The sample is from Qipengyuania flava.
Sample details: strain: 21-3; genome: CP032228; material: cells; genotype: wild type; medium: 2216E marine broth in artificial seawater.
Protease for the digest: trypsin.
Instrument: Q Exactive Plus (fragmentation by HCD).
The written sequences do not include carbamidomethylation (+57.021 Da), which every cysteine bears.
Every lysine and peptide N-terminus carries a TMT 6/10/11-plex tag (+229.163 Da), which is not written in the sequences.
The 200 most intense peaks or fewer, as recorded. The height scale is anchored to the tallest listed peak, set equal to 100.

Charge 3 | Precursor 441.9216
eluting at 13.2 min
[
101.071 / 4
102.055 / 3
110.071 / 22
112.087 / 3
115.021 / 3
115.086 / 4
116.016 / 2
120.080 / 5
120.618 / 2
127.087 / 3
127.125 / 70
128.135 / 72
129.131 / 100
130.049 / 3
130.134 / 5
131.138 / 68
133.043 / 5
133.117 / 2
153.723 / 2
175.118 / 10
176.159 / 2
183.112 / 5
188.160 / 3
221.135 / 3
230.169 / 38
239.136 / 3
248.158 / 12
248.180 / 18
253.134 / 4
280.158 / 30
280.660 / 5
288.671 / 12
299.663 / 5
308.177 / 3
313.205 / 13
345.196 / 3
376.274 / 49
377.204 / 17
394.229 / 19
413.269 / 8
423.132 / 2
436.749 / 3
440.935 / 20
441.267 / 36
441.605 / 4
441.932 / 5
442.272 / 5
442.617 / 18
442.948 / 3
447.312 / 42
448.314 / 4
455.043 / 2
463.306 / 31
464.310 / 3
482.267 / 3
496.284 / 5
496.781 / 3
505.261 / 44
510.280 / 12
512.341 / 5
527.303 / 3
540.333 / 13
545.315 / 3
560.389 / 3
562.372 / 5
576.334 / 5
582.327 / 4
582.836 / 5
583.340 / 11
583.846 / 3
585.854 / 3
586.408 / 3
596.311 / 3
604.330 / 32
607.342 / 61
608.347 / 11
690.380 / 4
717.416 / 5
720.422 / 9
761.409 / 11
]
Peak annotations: Q immonium 101.071; tag reporter 127.125; tag reporter 128.135; tag reporter 129.131; tag reporter 130.134; tag reporter 131.138; C(cam) immonium 133.043; whole tag 230.169; y1 376.274; b1 377.204; b2-CH4SO 441.267; b2-CH4SO iso1 442.272; y2 447.312; y2 iso1 448.314; b2 505.261; b3-CH4SO 540.333; a3 576.334; b3 604.330; y3 607.342; y3 iso1 608.347; b4 717.416; y4 720.422
Possible sequences: {"M[Oxidation]QVICAK": 0.99}
Molecular formula: C51[13C]8H104N12[15N]2O15S2; Precursor error: -2.0 ppm; Share of listed intensity explained: 64%; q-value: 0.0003